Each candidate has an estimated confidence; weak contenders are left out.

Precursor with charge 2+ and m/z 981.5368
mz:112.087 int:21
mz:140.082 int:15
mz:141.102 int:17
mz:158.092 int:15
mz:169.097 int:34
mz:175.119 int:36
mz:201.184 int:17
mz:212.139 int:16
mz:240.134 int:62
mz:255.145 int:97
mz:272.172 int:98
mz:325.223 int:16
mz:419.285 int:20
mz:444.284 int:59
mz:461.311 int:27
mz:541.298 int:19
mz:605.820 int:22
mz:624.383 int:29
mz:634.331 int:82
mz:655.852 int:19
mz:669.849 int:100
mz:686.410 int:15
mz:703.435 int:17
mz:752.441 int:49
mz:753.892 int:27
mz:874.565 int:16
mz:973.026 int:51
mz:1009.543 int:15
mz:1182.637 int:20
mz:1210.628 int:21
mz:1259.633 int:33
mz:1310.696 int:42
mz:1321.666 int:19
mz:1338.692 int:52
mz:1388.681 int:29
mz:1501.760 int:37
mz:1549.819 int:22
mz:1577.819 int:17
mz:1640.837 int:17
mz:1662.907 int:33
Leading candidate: [iTRAQ8plex]-RIESYQEGAPAAIPR (confident)
Modified residues: an iTRAQ 8-plex tag on the N-terminus
Formula: C79[13C]7H140N25[15N]O26
Calculated mass: 1961.0637 Da
Mass error: -2.4 ppm
Bonds covered: 11 of 14
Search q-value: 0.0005
From protein: Carbonic anhydrase (CA, Q945G8)
Protein positions: 225-239
Organism: Phaeodactylum tricornutum
Peak identities: 112.087 -> Imm-R-NH3, 141.102 -> int AP-CO, 158.092 -> y1-NH3, 169.097 -> int AP, 175.119 -> y1, 240.134 -> int APA, 255.145 -> y2-NH3, 272.172 -> y2, 461.311 -> b1, 605.820 -> b7 2+, 624.383 -> y6, 634.331 -> b8 2+, 669.849 -> b9 2+, 686.410 -> b3-NH3, 703.435 -> b3, 752.441 -> y8, 753.892 -> b11 2+, 973.026 -> precursor-NH3 2+, 1009.543 -> y10, 1182.637 -> a7, 1210.628 -> b7, 1259.633 -> y12, 1310.696 -> a9, 1321.666 -> b9-NH3, 1338.692 -> b9, 1388.681 -> y13, 1501.760 -> y14, 1549.819 -> a12, 1577.819 -> b12

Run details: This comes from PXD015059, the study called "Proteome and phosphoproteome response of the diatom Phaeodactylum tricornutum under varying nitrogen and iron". The sample was sourced from Phaeodactylum tricornutum. Recorded for this sample: material: cells. Digestion protease: trypsin. These spectra were measured on LTQ Orbitrap Velos.